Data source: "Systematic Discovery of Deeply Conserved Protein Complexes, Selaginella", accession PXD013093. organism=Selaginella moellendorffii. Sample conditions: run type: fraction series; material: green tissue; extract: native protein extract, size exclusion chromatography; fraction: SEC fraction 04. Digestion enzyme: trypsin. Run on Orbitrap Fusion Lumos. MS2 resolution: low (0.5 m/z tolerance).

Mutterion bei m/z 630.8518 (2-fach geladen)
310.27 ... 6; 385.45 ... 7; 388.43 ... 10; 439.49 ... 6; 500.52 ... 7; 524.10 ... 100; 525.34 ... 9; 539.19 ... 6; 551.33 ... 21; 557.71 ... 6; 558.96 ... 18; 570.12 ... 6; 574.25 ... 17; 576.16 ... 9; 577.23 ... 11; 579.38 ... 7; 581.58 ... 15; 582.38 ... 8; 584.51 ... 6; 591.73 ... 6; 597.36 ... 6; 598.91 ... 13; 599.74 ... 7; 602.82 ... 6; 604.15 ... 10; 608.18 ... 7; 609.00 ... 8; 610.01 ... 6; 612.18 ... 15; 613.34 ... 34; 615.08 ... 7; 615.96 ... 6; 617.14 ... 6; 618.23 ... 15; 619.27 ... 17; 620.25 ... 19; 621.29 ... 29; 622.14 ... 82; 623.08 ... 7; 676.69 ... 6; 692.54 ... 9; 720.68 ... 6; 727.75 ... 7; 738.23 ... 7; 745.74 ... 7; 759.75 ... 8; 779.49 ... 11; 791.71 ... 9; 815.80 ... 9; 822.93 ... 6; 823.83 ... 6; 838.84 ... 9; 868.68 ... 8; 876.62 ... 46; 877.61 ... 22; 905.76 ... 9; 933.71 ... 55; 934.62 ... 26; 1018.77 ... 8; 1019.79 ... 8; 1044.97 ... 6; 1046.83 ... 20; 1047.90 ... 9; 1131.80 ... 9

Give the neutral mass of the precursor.
The calculation (m/z − 1.00728) × 2 returns 1259.689 Da.

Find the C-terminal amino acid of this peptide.
Arginine (R).

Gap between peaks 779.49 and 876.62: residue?
The interval measures 97.13 and matches proline (P), residue mass 97.05.

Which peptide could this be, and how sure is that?
LTIGPEVYGVGR
Est. probability: 0.99

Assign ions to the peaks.
524.10 y10++ | 622.14 precursor-H2O++ | 933.71 y9 | 876.62 y8 | 934.62 y9 isotope | 877.61 y8 isotope | 551.33 y5 | 1046.83 y10 | 779.49 y7 | 388.43 y4 | 1047.90 y10 isotope | 692.54 b7-H2O | 385.45 b4 | 310.27 b3-H2O

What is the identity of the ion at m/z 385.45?
The ion observed at m/z 385.45 is b4. It represents the first 4 residues (LTIG), charge 1+.

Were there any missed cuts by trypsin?
No missed sites.

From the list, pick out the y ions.
y4, y5, y7, y8, y9 and y10.

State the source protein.
AAA+ ATPase domain-containing protein (SELMODRAFT_98591, D8RP45), residues 615 to 626; the same sequence is also encoded elsewhere (other genes: 1).